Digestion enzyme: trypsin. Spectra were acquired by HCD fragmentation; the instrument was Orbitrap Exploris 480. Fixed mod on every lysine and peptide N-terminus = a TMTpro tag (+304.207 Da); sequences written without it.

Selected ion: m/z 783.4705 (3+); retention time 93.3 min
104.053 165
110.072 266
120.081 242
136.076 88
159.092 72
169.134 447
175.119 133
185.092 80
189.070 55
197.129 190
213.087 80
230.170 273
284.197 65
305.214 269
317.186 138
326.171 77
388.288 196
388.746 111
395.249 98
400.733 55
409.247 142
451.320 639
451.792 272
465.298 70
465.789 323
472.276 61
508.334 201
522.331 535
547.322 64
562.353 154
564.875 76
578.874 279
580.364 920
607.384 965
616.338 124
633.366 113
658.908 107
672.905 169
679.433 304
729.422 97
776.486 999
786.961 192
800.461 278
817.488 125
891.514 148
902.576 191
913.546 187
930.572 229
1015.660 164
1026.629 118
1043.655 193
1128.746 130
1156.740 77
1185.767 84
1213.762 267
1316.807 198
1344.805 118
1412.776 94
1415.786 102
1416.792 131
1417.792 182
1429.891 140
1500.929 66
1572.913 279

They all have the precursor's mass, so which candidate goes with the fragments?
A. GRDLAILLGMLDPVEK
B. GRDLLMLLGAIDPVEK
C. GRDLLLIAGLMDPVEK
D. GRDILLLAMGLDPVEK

GRDLAILLGMLDPVEK, choice A.

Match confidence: 99%
Ion assignments:
  451.320 y1
  580.364 y2
  679.433 y3
  776.486 y4
  388.746 y4++
  891.514 y5
  633.366 b3
  317.186 b3++
  817.488 b5
  409.247 b5++
  930.572 b6
  465.789 b6++
  1043.655 b7
  522.331 b7++
  1156.740 b8
  578.874 b8++
  1213.762 b9
  607.384 b9++
  1344.805 b10
  672.905 b10++
  1572.913 b12
  786.961 b12++
  562.353 y2-H2O
  616.338 b3-NH3
  729.422 b4-NH3
  800.461 b5-NH3
  400.733 b5-NH3++
  913.546 b6-NH3
  1026.629 b7-NH3
  902.576 a6
  1015.660 a7
  1128.746 a8
  1185.767 a9
  1316.807 a10
  169.134 internal-PV-CO
  185.092 internal-DP-CO
  189.070 internal-GM
  197.129 internal-PV
  213.087 internal-DP
  284.197 internal-LLG
  326.171 internal-LDP
  104.053 imm. M
  305.214 intact tag